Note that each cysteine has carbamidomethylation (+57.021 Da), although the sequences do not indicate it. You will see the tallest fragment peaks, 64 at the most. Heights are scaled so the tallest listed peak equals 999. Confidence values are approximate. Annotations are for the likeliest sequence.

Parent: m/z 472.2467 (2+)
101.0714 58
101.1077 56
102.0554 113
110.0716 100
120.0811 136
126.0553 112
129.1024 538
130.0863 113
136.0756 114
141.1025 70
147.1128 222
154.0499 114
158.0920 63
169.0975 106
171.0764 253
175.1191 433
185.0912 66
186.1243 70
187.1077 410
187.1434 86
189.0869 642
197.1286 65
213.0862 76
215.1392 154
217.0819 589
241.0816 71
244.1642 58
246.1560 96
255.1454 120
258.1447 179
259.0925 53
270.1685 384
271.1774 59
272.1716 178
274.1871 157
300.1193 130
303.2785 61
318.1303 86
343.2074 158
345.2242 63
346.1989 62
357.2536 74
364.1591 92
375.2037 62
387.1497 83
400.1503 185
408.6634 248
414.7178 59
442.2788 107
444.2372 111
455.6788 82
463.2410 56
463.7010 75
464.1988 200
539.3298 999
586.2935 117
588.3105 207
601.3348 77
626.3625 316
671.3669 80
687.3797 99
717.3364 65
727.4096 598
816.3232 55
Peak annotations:
539.3298  y5
189.0869  a2
727.4096  y7
217.0819  b2
175.1191  y1
270.1685  y5^2
626.3625  y6
272.1716  y2
343.2074  y3
300.1193  b3-H2O
255.1454  y2-NH3
102.0554  E immonium
442.2788  y4
169.0975  AP internal
318.1303  b3
387.1497  b4-H2O
141.1025  AP-CO internal
185.0912  SP internal
197.1286  PV internal
158.0920  y1-NH3
463.2410  parent-H2O^2
Possible identities:
1. SETSPVAPR (prob. 99%)
PTMs: none
Elemental formula: C39H66N12O15
Monoisotopic mass: 942.4771 Da
Mass error: +1.9 ppm
Explained intensity: 50%
Cleavages seen: 7 of 8
Species: Homo sapiens
Order taken from the database: S1-E2

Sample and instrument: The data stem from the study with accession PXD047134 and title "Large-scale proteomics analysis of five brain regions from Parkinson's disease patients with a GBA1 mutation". Material from Homo sapiens was analysed. Experimental condition: material: brain tissue; clinical group: idiopathic Parkinson's disease. Digest: trypsin. Precursors were fragmented using HCD; instrument: Q Exactive HF.